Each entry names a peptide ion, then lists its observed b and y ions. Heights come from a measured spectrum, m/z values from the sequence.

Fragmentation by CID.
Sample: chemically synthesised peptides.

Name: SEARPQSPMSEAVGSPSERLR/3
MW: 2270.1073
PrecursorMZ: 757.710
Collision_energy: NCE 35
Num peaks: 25
222.656 10 y3²⁺
288.203 10 y2
379.219 20 y6²⁺
427.212 10 b8²⁺
444.304 40 y3
451.246 20 y8²⁺
492.732 20 b9²⁺
536.299 110 y10²⁺
600.820 20 y11²⁺
636.288 50 b12²⁺
644.336 20 y12²⁺
669.331 20 b6
685.822 999 b13²⁺
714.333 30 b14²⁺
801.899 30 y15²⁺
844.464 10 y7
901.485 40 y8
914.455 280 y17²⁺
984.457 60 b9
992.505 40 y18²⁺
1000.553 20 y9
1049.005 40 b20²⁺
1071.591 20 y10
1200.633 40 y11
1271.568 20 b12

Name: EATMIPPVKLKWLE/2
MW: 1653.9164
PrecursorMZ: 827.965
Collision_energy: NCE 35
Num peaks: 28
261.145 10 y2
302.135 70 b3
433.175 220 b4
447.224 40 y3
484.268 10 b9²⁺
506.813 20 y8²⁺
546.259 120 b5
555.340 160 y9²⁺
575.319 20 y4
604.857 20 b11²⁺
611.882 40 y10²⁺
643.312 20 b6
677.402 30 y11²⁺
688.403 50 y5
697.897 140 b12²⁺
727.926 40 y12²⁺
740.365 40 b7
754.439 140 b13²⁺
763.444 60 y13²⁺
816.498 30 y6
915.566 10 y7
1012.619 70 y8
1080.612 30 b10
1109.672 999 y9
1208.707 120 b11
1222.756 50 y10
1353.796 20 y11
1394.786 10 b12

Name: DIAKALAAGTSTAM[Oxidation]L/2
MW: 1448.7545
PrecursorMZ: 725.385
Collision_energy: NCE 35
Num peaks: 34
229.118 20 b2
279.137 200 y2
300.155 30 b3
342.208 10 b7²⁺
350.174 50 y3
428.250 60 b4
451.222 70 y4
456.761 20 b10²⁺
499.287 120 b5
500.277 30 b11²⁺
538.254 250 y5
550.801 20 b12²⁺
575.810 70 y12²⁺
586.320 110 b13²⁺
611.329 300 y13²⁺
612.372 869 b6
639.302 230 y6
659.837 739 b14²⁺
667.871 50 y14²⁺
683.409 999 b7
696.323 939 y7
754.446 939 b8
767.360 979 y8
811.467 180 b9
838.398 749 y9
912.515 340 b10
951.482 120 y10
999.547 140 b11
1022.519 140 y11
1100.595 110 b12
1150.614 60 y12
1171.632 370 b13
1221.651 20 y13
1318.667 20 b14

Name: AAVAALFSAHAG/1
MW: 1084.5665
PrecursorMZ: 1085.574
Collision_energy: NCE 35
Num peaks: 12
442.204 30 y5
497.308 30 b6
589.273 50 y6
644.377 40 b7
702.357 40 y7
731.409 30 b8
773.394 30 y8
802.446 70 b9
844.431 40 y9
939.505 519 b10
943.500 10 y10
1010.542 999 b11

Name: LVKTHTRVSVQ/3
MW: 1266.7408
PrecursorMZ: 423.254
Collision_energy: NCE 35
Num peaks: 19
147.076 110 y1
213.160 60 b2
246.145 20 y2
290.184 20 b5²⁺
333.177 10 y3
341.255 20 b3
345.201 220 y6²⁺
413.730 200 y7²⁺
432.245 10 y4
442.302 20 b4
464.254 20 y8²⁺
468.293 40 b8²⁺
511.809 140 b9²⁺
528.301 290 y9²⁺
561.343 999 b10²⁺
577.836 130 y10²⁺
579.361 20 b5
588.346 20 y5
689.394 40 y6

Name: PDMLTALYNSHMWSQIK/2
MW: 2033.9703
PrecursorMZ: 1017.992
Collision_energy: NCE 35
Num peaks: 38
344.127 108 b3
388.255 61 y3
457.212 154 b4
475.287 261 y4
508.753 31 y8²⁺
558.259 77 b5
565.774 31 y9²⁺
622.292 46 b11²⁺
629.296 200 b6
647.306 77 y10²⁺
661.367 307 y5
703.848 77 y11²⁺
739.366 77 y12²⁺
742.380 200 b7
780.852 61 b13²⁺
789.890 123 y13²⁺
792.407 338 y6
824.368 61 b14²⁺
846.432 292 y14²⁺
888.398 338 b15²⁺
905.444 200 b8
911.953 784 y15²⁺
929.466 261 y7
944.940 215 b16²⁺
969.466 246 y16²⁺
1106.519 92 b10
1130.541 630 y9
1243.578 230 b11
1293.604 999 y10
1374.618 230 b12
1406.688 400 y11
1477.726 261 y12
1560.697 292 b13
1578.773 246 y13
1647.729 46 b14
1775.788 61 b15
1822.898 15 y15
1888.872 31 b16

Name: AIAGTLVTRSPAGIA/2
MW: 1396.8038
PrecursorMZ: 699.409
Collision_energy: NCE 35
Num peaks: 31
256.166 10 b3
313.187 20 b4
386.719 10 y8²⁺
414.235 30 b5
428.250 160 y5
442.272 10 b9²⁺
485.788 10 b10²⁺
515.282 210 y6
527.319 90 b6
534.314 20 b11²⁺
543.319 10 y11²⁺
569.833 60 b12²⁺
571.830 30 y12²⁺
598.343 500 b13²⁺
607.349 70 y13²⁺
626.387 120 b7
654.885 999 b14²⁺
663.891 60 y14²⁺
671.383 170 y7
727.435 60 b8
772.431 240 y8
871.500 220 y9
883.536 340 b9
970.568 290 b10
984.584 80 y10
1067.621 10 b11
1085.631 20 y11
1138.658 60 b12
1142.653 20 y12
1195.679 100 b13
1213.690 10 y13

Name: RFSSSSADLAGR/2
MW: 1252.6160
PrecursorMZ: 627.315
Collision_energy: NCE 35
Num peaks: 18
303.178 20 y3
304.177 10 b2
416.262 889 y4
478.241 10 b4
531.289 30 y5
565.273 20 b5
602.326 20 y6
652.305 10 b6
689.358 20 y7
723.342 30 b7
776.390 30 y8
838.369 999 b8
863.422 30 y9
950.454 90 y10
951.453 100 b9
1022.490 80 b10
1079.512 80 b11
1097.522 150 y11

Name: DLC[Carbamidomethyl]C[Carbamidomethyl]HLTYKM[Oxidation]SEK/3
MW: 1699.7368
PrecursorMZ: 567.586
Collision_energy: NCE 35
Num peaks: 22
229.118 60 b2
389.149 30 b3
401.194 30 y6²⁺
450.689 20 b7²⁺
451.718 60 y7²⁺
508.260 70 y8²⁺
510.223 70 y4
532.220 40 b8²⁺
549.180 120 b4
576.790 50 y9²⁺
638.318 20 y5
656.805 310 y10²⁺
669.786 20 b10²⁺
686.238 20 b5
713.302 20 b11²⁺
736.820 999 y11²⁺
777.823 50 b12²⁺
793.362 10 y12²⁺
799.323 40 b6
801.381 30 y6
900.370 20 b7
902.429 30 y7

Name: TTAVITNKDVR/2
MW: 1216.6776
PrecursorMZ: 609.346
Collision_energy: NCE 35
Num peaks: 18
175.119 20 y1
274.187 999 y2
373.208 60 b4
389.214 20 y3
423.246 30 y7²⁺
472.756 40 b9²⁺
486.292 20 b5
508.298 110 y9²⁺
517.309 20 y4
558.822 30 y10²⁺
587.340 40 b6
631.352 60 y5
732.400 250 y6
829.478 20 b8
845.484 240 y7
944.552 999 y8
1015.589 40 y9
1043.573 20 b10

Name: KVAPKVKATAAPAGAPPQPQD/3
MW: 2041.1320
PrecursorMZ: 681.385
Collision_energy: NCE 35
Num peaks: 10
359.156 160 y3
533.343 20 b11²⁺
617.388 20 b13²⁺
645.898 10 b14²⁺
729.943 10 b16²⁺
778.470 10 b17²⁺
809.379 10 y8
842.499 999 b18²⁺
957.526 30 y20²⁺
977.469 10 y10

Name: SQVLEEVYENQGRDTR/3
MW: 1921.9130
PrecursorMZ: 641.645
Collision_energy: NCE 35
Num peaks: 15
216.098 90 b2
276.167 30 y2
315.166 60 b3
428.250 20 b4
488.234 20 y8²⁺
557.293 20 b5
569.765 80 y9²⁺
619.300 60 y10²⁺
683.821 130 y11²⁺
686.336 10 b6
748.342 250 y12²⁺
785.404 20 b7
804.884 589 y13²⁺
824.384 50 b14²⁺
854.418 999 y14²⁺